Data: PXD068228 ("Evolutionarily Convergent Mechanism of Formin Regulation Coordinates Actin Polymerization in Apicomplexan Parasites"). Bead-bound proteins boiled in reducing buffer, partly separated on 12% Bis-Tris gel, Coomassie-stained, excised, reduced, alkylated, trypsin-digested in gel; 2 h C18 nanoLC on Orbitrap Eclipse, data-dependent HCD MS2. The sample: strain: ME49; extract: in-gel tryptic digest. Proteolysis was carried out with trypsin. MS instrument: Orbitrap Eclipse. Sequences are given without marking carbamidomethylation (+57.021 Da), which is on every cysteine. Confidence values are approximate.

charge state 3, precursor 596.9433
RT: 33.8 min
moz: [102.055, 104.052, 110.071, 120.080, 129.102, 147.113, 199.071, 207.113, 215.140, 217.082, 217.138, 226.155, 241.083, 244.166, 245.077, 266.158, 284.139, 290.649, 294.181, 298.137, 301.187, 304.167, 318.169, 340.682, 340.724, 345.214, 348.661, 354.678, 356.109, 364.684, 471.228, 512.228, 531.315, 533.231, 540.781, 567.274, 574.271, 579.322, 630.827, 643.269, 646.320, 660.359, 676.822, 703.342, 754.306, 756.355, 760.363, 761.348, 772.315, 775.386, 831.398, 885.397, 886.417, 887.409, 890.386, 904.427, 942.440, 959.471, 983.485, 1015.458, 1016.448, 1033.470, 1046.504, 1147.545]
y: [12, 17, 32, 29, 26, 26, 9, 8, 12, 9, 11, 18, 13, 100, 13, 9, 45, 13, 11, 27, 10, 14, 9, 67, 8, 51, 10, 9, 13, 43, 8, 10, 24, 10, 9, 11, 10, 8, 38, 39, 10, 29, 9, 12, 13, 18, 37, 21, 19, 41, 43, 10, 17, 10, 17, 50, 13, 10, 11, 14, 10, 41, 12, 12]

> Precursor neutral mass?
1787.808 Da, i.e. (m/z − 1.00728) × 3.

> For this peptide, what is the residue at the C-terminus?
K, lysine.

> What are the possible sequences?
1. HKDMMLEEDESVTPK, probability 99%

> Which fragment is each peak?
imm. E: 102.055
imm. M: 104.052
imm. H: 110.071
y1-H2O: 129.102
y1: 147.113
internal-ES-H2O: 199.071
internal-ES: 217.082
y2-H2O: 226.155
y2: 244.166
internal-ED: 245.077
b2: 266.158
y3: 345.214
b4: 512.228
y5: 531.315
b5: 643.269
y6: 660.359
b6: 756.355
y7: 775.386
b7: 885.397
y8-H2O: 886.417
y8-NH3: 887.409
y8: 904.427
y9-H2O: 1015.458
y9-NH3: 1016.448
y9: 1033.470

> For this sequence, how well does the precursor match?
Computed m/z 596.9429, giving +0.6 ppm error.

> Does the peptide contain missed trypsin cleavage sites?
missed=1; after K2.

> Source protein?
Uncharacterized protein (TGME49_217680, S8EUV4), residues 2125 to 2139.